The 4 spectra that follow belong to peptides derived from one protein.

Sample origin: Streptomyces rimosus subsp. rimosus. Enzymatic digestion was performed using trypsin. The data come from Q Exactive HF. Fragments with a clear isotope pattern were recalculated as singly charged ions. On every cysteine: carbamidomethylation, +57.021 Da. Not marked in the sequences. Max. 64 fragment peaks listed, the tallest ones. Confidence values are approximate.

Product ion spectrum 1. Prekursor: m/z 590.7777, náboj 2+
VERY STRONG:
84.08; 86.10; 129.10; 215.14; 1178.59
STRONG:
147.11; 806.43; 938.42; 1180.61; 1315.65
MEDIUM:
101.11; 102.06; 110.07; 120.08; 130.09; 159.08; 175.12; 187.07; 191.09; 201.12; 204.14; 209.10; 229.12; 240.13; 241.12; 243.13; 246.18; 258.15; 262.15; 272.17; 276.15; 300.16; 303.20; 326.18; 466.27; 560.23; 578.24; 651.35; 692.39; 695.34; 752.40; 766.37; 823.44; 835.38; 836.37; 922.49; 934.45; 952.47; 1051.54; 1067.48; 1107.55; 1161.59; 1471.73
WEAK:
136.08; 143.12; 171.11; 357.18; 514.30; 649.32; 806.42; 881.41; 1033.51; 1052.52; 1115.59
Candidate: LEGDANDYVGK 99%
Annotation: 147.11 y(1) +K | 204.14 y(2) +G | 303.20 y(3) +V | 466.27 y(4) +Y | 695.34 y(6) +ND | 766.37 y(7) +A | 881.41 y(8) +D | 938.42 y(9) +G | 1067.48 y(10) +E | 243.13 b(2) +LE | 300.16 b(3) +G | 129.10 y(1)-H2O | 130.09 y(1)-NH3 | 215.14 a(2) | 84.08 imm. K-NH3 | 86.10 imm. L/I | 101.11 imm. K | 102.06 imm. E | 136.08 imm. Y

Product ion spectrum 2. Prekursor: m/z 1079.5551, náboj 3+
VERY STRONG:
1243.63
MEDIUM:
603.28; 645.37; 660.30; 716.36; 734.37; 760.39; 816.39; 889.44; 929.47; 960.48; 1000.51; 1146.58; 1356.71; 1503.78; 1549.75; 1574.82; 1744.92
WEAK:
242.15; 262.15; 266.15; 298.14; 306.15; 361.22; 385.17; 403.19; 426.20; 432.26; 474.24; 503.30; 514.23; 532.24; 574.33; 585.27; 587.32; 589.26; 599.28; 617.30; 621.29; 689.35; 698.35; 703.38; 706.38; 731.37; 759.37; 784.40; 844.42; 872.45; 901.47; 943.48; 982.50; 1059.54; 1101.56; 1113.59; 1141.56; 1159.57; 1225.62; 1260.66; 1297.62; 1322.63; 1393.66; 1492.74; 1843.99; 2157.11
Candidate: ESVSFALPEAGAYAVGIAFLPSVAEDAAAAVSR 99%
Annotation: 262.15 y(2) +SR | 361.22 y(3) +V | 432.26 y(4) +A | 503.30 y(5) +A | 574.33 y(6) +A | 645.37 y(7) +A | 760.39 y(8) +D | 889.44 y(9) +E | 1059.54 y(11) +VA | 1146.58 y(12) +S | 1243.63 y(13) +P | 1356.71 y(14) +L | 1503.78 y(15) +F | 1574.82 y(16) +A | 1744.92 y(18) +GI | 1843.99 y(19) +V | 621.29 b(6) | 734.37 b(7) +L | 960.48 b(9) +PE | 1159.57 b(12) +AGA | 1322.63 b(13) +Y | 1393.66 b(14) +A | 1492.74 b(15) +V | 1549.75 b(16) +G | 1225.62 y(13)-H2O | 298.14 b(3)-H2O | 385.17 b(4)-H2O | 532.24 b(5)-H2O | 603.28 b(6)-H2O | 716.36 b(7)-H2O | 1141.56 b(12)-H2O | 706.38 a(7) | 242.15 internal GIA | 306.15 internal SFA | 426.20 internal PEAGA | 589.26 internal PEAGAY

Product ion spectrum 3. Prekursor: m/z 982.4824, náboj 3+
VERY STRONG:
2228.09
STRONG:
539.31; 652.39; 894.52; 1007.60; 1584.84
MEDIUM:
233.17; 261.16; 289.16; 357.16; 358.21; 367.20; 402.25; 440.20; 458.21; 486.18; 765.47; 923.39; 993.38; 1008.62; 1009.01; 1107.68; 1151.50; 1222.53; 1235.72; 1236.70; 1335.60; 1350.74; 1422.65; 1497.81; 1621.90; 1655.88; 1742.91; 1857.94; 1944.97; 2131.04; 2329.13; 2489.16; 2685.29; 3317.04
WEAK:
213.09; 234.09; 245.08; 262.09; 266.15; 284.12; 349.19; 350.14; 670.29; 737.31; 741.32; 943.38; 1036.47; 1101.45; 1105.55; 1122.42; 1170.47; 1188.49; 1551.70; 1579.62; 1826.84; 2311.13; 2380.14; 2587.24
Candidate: LFPVCTPDASDSASFDEVLELLHLGGR 99%
Annotation: 289.16 y(3) +GGR | 402.25 y(4) +L | 539.31 y(5) +H | 652.39 y(6) +L | 765.47 y(7) +L | 894.52 y(8) +E | 1007.60 y(9) +L | 1235.72 y(11) +EV | 1350.74 y(12) +D | 1497.81 y(13) +F | 1584.84 y(14) +S | 1655.88 y(15) +A | 1742.91 y(16) +S | 1857.94 y(17) +D | 1944.97 y(18) +S | 2131.04 y(20) +DA | 2228.09 y(21) +P | 2329.13 y(22) +T | 2489.16 y(23) +C | 2685.29 y(25) +PV | 261.16 b(2) +LF | 358.21 b(3) +P | 2311.13 y(22)-H2O | 233.17 a(2) | 213.09 internal PD | 234.09 internal CT-CO | 245.08 internal DE | 262.09 internal CT | 284.12 internal PDA | 350.14 internal SFD | 357.16 internal PVC | 458.21 internal PVCT | 486.18 internal PDASD | 670.29 internal PVCTPD

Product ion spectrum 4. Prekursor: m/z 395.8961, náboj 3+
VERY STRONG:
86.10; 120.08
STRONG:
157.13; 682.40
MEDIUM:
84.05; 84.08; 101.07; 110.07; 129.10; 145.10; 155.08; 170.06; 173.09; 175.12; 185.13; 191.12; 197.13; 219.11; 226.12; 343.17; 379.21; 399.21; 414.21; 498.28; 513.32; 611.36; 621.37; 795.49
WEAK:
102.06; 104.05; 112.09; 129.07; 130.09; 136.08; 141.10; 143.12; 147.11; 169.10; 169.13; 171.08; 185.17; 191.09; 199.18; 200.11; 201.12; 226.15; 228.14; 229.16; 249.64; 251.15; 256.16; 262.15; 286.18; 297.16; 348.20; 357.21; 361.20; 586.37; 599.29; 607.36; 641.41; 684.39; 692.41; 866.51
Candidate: FATAIALVHSR 99%
Annotation: 175.12 y(1) +R | 262.15 y(2) +S | 399.21 y(3) +H | 200.11 y(3)^2 | 498.28 y(4) +V | 249.64 y(4)^2 | 611.36 y(5) +L | 682.40 y(6) +A | 795.49 y(7) +I | 219.11 b(2) +FA | 191.12 a(2) | 145.10 internal AT-CO | 155.08 internal AT-H2O | 157.13 internal AI-CO | 173.09 internal AT | 185.13 internal AI | 286.18 internal TAI | 357.21 internal ATAI | 86.10 imm. L/I | 110.07 imm. H | 112.09 imm. R-NH3 | 120.08 imm. F

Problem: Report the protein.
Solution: Glutamate synthase (NADPH) large chain (gltB1, A0ABY3ZAX9).